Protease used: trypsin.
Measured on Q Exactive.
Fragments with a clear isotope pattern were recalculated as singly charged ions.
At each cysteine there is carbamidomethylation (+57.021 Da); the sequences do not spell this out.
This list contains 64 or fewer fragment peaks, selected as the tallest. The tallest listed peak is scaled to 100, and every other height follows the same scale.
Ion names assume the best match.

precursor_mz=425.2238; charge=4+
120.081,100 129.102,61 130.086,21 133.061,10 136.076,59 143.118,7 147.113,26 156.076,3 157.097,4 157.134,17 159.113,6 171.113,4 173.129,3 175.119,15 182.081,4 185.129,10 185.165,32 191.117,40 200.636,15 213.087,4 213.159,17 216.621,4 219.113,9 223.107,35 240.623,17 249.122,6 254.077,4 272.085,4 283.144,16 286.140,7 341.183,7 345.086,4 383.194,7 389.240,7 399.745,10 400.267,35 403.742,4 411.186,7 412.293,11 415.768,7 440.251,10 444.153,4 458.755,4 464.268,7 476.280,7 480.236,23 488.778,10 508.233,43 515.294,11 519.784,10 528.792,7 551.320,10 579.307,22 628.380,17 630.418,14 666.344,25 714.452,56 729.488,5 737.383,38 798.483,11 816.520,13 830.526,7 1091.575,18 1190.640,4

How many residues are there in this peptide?
Length: 14 residues.

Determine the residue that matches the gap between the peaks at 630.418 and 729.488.
The distance between the peaks is 99.070, which fits the residue mass of valine (V), 99.068.

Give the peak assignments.
y1+ +K: 147.113
y3+ +LE: 389.240
y5+ +LK: 630.418
y6+ +V: 729.488
y7+ +S: 816.520
y8++ +C: 488.778
y9+ +D: 1091.575
y10+ +V: 1190.640
b4+: 508.233
y1-H2O+: 129.102
y1-NH3+: 130.086
a4+: 480.236
imm Y: 136.076

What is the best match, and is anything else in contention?
MRGYVDCSVLKLEK
Assignment confidence: 99%
Close rivals: none